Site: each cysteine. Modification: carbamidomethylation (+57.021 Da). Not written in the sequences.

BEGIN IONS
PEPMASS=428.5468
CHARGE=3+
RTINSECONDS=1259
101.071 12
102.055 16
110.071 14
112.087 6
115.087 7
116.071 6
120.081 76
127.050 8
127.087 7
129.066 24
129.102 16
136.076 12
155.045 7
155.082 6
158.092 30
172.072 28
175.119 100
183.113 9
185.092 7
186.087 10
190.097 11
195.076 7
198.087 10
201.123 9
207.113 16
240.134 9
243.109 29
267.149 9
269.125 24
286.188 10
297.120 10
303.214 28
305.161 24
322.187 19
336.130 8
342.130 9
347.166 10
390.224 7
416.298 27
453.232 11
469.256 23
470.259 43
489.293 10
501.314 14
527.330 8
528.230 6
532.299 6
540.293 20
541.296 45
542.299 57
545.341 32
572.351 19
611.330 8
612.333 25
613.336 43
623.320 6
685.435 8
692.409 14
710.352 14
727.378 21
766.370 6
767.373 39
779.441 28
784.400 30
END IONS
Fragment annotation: 175.119 [y1+]; 303.214 [y2+]; 416.298 [y3+]; 545.341 [y4+]; 692.409 [y5+]; 779.441 [y6+]; 390.224 [y6++]; 158.092 [y1-NH3+]; 286.188 [y2-NH3+]; 527.330 [y4-H2O+]; 342.130 [b3-CH4SO+]; 528.230 [b5-CH4SO+]; 102.055 [immonium E]; 112.087 [immonium R-NH3]; 120.081 [immonium F]
Match: M(ox)EEVSFEIKR (99%)
PTMs: oxidation on M1
Formula: C55H90N14O19S
Calculated monoisotopic mass: 1282.6227 Da
Precursor error: -3.2 ppm
Bond coverage: 6 of 9
Measured neutral mass: 1282.619 Da
Stretches of unproven order: M1-V4

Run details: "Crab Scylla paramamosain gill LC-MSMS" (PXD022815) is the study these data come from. The sample was obtained from Scylla paramamosain. Digestion enzyme: trypsin. Instrument: Orbitrap Fusion Lumos; fragmentation: HCD.